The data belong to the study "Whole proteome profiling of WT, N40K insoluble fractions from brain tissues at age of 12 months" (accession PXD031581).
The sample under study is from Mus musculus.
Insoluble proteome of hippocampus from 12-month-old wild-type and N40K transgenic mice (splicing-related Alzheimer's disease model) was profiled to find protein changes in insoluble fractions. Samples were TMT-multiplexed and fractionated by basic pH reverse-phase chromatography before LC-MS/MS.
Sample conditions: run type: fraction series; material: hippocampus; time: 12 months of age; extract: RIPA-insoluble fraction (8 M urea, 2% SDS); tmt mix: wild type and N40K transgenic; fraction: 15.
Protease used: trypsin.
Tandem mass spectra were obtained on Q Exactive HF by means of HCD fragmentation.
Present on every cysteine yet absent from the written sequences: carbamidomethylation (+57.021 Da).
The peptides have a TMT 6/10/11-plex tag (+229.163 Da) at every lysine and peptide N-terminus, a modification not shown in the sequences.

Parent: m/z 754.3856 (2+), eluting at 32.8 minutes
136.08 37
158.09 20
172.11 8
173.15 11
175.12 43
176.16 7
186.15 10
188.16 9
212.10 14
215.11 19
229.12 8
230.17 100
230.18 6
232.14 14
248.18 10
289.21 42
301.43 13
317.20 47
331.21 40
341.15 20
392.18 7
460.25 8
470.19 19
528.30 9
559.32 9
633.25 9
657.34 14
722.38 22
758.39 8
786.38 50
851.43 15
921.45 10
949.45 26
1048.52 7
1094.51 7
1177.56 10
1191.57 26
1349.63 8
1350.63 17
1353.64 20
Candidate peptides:
  SPNEEYVEVGR (0.99)
Modifications: only the fixed ones
Molecular formula: C62[13C]4H103N16[15N]O23
Calculated monoisotopic mass: 1506.7517 Da
Matched intensity: 85%
Cleavages seen: 10 of 10
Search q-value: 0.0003
Protein: cAMP-dependent protein kinase type I-beta regulatory subunit (Prkar1b, P12849)
Residues: 307-317
Peaks accounted for: 175.12 [y1]; 232.14 [y2]; 331.21 [y3]; 460.25 [y4]; 559.32 [y5]; 722.38 [y6]; 851.43 [y7]; 1094.51 [y9]; 1191.57 [y10]; 317.20 [b1]; 528.30 [b3]; 657.34 [b4]; 786.38 [b5]; 949.45 [b6]; 1048.52 [b7]; 1177.56 [b8]; 158.09 [y1-NH3]; 215.11 [y2-NH3]; 289.21 [a1]; 758.39 [a5]; 921.45 [a6]; 212.10 [int PN]; 229.12 [int VE]; 341.15 [int PNE]; 392.18 [int EYV]; 470.19 [int PNEE]; 633.25 [int PNEEY]; 136.08 [imm(Y)]; 230.17 [whole tag]